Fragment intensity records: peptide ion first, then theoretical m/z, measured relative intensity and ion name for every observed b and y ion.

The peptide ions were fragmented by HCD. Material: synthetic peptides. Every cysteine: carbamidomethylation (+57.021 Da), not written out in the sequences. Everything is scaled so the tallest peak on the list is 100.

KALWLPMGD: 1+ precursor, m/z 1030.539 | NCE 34
[
1) 200.139 → 8 = b2
2) 313.223 → 38 = b3
3) 322.107 → 9 = y3
4) 419.159 → 68 = y4
5) 499.303 → 47 = b4
6) 532.244 → 22 = y5
7) 612.387 → 100 = b5
8) 709.440 → 3 = b6
9) 840.480 → 4 = b7
10) 897.502 → 2 = b8
]

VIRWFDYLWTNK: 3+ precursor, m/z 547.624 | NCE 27
[
1) 147.113 → 3 = y1
2) 213.160 → 4 = b2
3) 261.156 → 11 = y2
4) 274.645 → 6 = y4++
5) 331.187 → 7 = y5++
6) 362.203 → 22 = y3
7) 369.261 → 3 = b3
8) 409.221 → 12 = b6++
9) 412.719 → 3 = y6++
10) 490.753 → 8 = b7++
11) 548.283 → 100 = y4
12) 555.340 → 3 = b4
13) 640.335 → 1 = b9++
14) 661.367 → 31 = y5
15) 702.409 → 5 = b5
16) 714.857 → 22 = y10++
17) 771.399 → 15 = y11++
18) 817.436 → 41 = b6
19) 824.430 → 12 = y6
20) 939.457 → 7 = y7
21) 980.499 → 46 = b7
22) 1093.583 → 12 = b8
]

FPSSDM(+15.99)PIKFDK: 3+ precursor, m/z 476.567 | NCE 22
[
1) 147.113 → 5 = y1
2) 245.128 → 16 = b2
3) 332.160 → 3 = b3
4) 374.224 → 2 = y6++
5) 409.208 → 3 = y3
6) 447.741 → 14 = y7++
7) 505.255 → 3 = y8++
8) 534.219 → 5 = b5
9) 537.303 → 5 = y4
10) 548.771 → 8 = y9++
11) 583.781 → 3 = b10++
12) 592.287 → 100 = y10++
13) 640.813 → 90 = y11++
14) 681.255 → 3 = b6
15) 747.440 → 6 = y6
]

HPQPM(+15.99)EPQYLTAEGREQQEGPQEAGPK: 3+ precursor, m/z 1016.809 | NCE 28
[
1) 235.119 → 67 = b2
2) 244.166 → 11 = y2
3) 301.187 → 6 = y3
4) 363.178 → 17 = b3
5) 372.224 → 17 = y4
6) 755.866 → 17 = y14++
7) 783.400 → 11 = y8
8) 906.430 → 11 = y17++
9) 912.442 → 6 = y9
10) 1157.059 → 33 = y21++
11) 1343.624 → 100 = y24++
12) 1374.620 → 6 = b24++
13) 1403.130 → 11 = b25++
14) 1407.654 → 28 = y25++
15) 1456.180 → 11 = y26++
]

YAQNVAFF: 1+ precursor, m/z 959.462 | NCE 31
[
1) 235.108 → 48 = b2
2) 313.155 → 23 = y2
3) 363.166 → 80 = b3
4) 477.209 → 100 = b4
5) 576.278 → 100 = b5
6) 647.315 → 25 = b6
7) 794.383 → 10 = b7
]

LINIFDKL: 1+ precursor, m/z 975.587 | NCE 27
[
1) 227.175 → 8 = b2
2) 260.197 → 14 = y2
3) 341.218 → 100 = b3
4) 454.302 → 48 = b4
5) 522.292 → 43 = y4
6) 601.371 → 13 = b5
7) 635.376 → 15 = y5
8) 716.398 → 23 = b6
9) 749.419 → 26 = y6
10) 844.493 → 15 = b7
11) 862.503 → 10 = y7
]

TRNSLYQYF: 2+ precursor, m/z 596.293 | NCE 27
[
1) 166.086 → 25 = y1
2) 258.156 → 1 = b2
3) 286.661 → 1 = b5++
4) 329.150 → 39 = y2
5) 368.193 → 6 = b6++
6) 432.222 → 9 = b7++
7) 457.208 → 4 = y3
8) 459.231 → 3 = b4
9) 513.754 → 7 = b8++
10) 572.315 → 31 = b5
11) 735.378 → 38 = b6
12) 863.437 → 100 = b7
13) 1026.500 → 22 = b8
]

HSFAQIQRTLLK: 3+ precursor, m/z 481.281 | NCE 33
[
1) 147.113 → 100 = y1
2) 187.144 → 12 = y3++
3) 225.098 → 57 = b2
4) 260.197 → 24 = y2
5) 286.135 → 7 = b5++
6) 372.167 → 15 = b3
7) 373.281 → 2 = y3
8) 436.290 → 3 = y7++
9) 443.204 → 18 = b4
10) 474.329 → 4 = y4
11) 484.757 → 13 = b8++
12) 500.319 → 5 = y8++
13) 535.281 → 63 = b9++
14) 571.262 → 19 = b5
15) 591.823 → 58 = b10++
16) 609.372 → 22 = y10++
17) 630.430 → 6 = y5
18) 648.365 → 26 = b11++
19) 652.888 → 43 = y11++
20) 684.346 → 4 = b6
21) 758.488 → 16 = y6
22) 871.572 → 12 = y7
23) 999.631 → 5 = y8
24) 1070.668 → 5 = y9
25) 1182.638 → 2 = b10
]

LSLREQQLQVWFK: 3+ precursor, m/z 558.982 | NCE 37
[
1) 147.113 → 74 = y1
2) 201.123 → 40 = b2
3) 294.181 → 100 = y2
4) 364.208 → 15 = b6++
5) 428.238 → 11 = b7++
6) 470.309 → 9 = b4
7) 480.261 → 66 = y3
8) 484.780 → 4 = b8++
9) 579.329 → 27 = y4
10) 599.351 → 11 = b5
11) 707.388 → 26 = y5
12) 727.410 → 43 = b6
13) 737.912 → 13 = y11++
14) 781.428 → 35 = y12++
15) 820.472 → 18 = y6
16) 855.468 → 55 = b7
17) 968.552 → 10 = b8
18) 1096.611 → 6 = b9
]

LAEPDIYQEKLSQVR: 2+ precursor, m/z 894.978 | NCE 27
[
1) 175.119 → 5 = y1
2) 185.128 → 10 = b2
3) 274.187 → 2 = y2
4) 314.171 → 6 = b3
5) 402.246 → 2 = y3
6) 489.278 → 6 = y4
7) 526.251 → 2 = b5
8) 575.814 → 2 = y9++
9) 602.362 → 6 = y5
10) 632.356 → 10 = y10++
11) 639.335 → 5 = b6
12) 730.457 → 5 = y6
13) 738.396 → 100 = y12++
14) 802.398 → 2 = b7
15) 802.918 → 22 = y13++
16) 838.436 → 7 = y14++
17) 859.500 → 8 = y7
18) 930.457 → 2 = b8
19) 987.558 → 11 = y8
20) 1059.499 → 1 = b9
21) 1150.621 → 19 = y9
22) 1187.594 → 2 = b10
23) 1263.706 → 4 = y10
24) 1300.678 → 2 = b11
25) 1378.733 → 2 = y11
26) 1475.785 → 14 = y12
]

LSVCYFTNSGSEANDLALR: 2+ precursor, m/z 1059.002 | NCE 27
[
1) 175.119 → 23 = y1
2) 201.123 → 8 = b2
3) 288.203 → 24 = y2
4) 300.192 → 7 = b3
5) 359.240 → 35 = y3
6) 460.222 → 20 = b4
7) 472.324 → 28 = y4
8) 587.351 → 13 = y5
9) 623.286 → 9 = b5
10) 674.329 → 1 = y13++
11) 701.394 → 23 = y6
12) 747.863 → 3 = y14++
13) 770.354 → 8 = b6
14) 772.431 → 34 = y7
15) 829.394 → 5 = y15++
16) 871.402 → 6 = b7
17) 901.474 → 24 = y8
18) 909.410 → 14 = y16++
19) 958.944 → 5 = y17++
20) 985.445 → 8 = b8
21) 988.506 → 25 = y9
22) 1045.527 → 78 = y10
23) 1072.477 → 9 = b9
24) 1129.498 → 2 = b10
25) 1132.559 → 72 = y11
26) 1246.602 → 69 = y12
27) 1345.573 → 1 = b12
28) 1347.650 → 100 = y13
29) 1416.610 → 2 = b13
30) 1494.718 → 69 = y14
31) 1657.782 → 27 = y15
32) 1817.812 → 7 = y16
]

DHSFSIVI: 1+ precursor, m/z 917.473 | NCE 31
[
1) 253.093 → 100 = b2
2) 340.125 → 53 = b3
3) 487.194 → 33 = b4
4) 574.226 → 46 = b5
5) 687.310 → 23 = b6
6) 786.378 → 23 = b7
]